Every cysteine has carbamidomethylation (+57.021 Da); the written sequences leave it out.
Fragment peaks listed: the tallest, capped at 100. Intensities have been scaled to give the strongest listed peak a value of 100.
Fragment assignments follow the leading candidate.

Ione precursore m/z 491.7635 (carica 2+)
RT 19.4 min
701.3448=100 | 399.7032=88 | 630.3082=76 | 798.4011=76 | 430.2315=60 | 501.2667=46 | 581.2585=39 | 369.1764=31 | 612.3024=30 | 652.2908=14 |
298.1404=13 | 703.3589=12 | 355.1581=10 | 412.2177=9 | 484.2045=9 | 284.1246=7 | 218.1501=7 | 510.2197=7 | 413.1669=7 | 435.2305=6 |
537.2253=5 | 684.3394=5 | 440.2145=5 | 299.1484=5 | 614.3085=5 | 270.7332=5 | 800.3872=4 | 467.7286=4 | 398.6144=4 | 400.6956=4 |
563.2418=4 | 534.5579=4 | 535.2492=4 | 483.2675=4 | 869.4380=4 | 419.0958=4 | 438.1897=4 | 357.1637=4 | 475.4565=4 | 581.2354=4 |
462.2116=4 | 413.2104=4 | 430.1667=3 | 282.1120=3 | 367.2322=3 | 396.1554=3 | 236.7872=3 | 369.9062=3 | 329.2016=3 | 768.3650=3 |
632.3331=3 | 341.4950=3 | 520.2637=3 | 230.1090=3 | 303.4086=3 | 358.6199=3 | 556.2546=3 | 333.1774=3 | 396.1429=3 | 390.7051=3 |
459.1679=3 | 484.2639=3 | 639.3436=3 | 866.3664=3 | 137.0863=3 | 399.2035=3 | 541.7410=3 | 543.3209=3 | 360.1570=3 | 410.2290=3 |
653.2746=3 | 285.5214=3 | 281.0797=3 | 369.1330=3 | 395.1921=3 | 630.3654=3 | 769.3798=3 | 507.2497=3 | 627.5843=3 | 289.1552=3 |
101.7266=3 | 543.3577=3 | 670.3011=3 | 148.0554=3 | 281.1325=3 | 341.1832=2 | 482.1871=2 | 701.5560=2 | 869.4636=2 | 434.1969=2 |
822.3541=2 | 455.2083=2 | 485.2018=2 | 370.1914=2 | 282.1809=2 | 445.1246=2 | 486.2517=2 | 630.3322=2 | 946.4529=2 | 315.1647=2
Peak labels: 218.1501 (y2), 333.1774 (y3), 430.2315 (y4), 501.2667 (y5), 630.3082 (y6), 701.3448 (y7), 798.4011 (y8), 399.7032 (y8++), 869.4380 (y9), 282.1809 (b3), 315.1647 (y3-H2O), 412.2177 (y4-H2O), 612.3024 (y6-H2O), 632.3331 (b7-H2O), 284.1246 (APD internal), 298.1404 (PAE internal), 369.1764 (APAE internal), 413.1669 (EAPD internal), 581.2585 (PAEAPD internal)
Top candidate: IAPAEAPDAK (confident, 99%)
PTMs: none
Intensity explained: 67%
Backbone bonds with an ion: 8 of 9
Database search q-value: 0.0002
Protein: Insulin-like growth factor 2 mRNA-binding protein 3 (IGF2BP3, O00425)
Neutral mass: 981.512 Da

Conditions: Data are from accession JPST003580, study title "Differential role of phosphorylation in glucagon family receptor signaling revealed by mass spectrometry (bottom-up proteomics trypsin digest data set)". Taxonomy: Homo sapiens. The sample: strain: FreeStyle 293-F; material: cells; treatment: biotinylated GCGR agonist; dose: 1 µM; time: 10 min. The sample was digested using trypsin.